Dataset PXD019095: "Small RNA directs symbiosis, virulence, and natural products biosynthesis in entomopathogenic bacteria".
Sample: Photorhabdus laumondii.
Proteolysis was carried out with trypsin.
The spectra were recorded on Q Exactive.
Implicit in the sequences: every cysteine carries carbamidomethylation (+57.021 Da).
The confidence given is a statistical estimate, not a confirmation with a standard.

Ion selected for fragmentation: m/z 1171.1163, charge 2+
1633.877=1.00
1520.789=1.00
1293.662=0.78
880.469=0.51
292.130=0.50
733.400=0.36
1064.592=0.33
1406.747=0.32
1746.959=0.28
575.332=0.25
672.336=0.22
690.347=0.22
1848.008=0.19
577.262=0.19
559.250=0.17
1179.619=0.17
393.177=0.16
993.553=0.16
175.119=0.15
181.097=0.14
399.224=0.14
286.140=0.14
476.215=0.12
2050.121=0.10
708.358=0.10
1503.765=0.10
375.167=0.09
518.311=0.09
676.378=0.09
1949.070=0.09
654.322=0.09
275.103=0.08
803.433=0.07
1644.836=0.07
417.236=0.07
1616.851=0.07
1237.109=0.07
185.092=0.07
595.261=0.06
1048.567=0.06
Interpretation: YQTTTIININDAIFGTGPFVR
Certainty: almost certain, 99%
Close rivals: none
Modifications: none | Elemental formula: C107H165N27O32 | Precursor error: +2.8 ppm | Bond coverage: 17 of 20 | Species: Photorhabdus laumondii | Precursor neutral mass: 2340.218 Da
Fragment ions: 175.119 y1, 275.103 b2-NH3, 292.130 b2, 375.167 b3-H2O, 393.177 b3, 417.236 int TTTI, 476.215 b4-H2O, 518.311 y4, 575.332 y5, 577.262 b5-H2O, 676.378 y6, 690.347 b6-H2O, 708.358 b6, 733.400 y7, 803.433 b7-H2O, 880.469 y8, 993.553 y9, 1048.567 b9, 1064.592 y10, 1179.619 y11, 1293.662 y12, 1406.747 y13, 1503.765 y14-NH3, 1520.789 y14, 1616.851 y15-NH3, 1633.877 y15, 1746.959 y16, 1848.008 y17, 1949.070 y18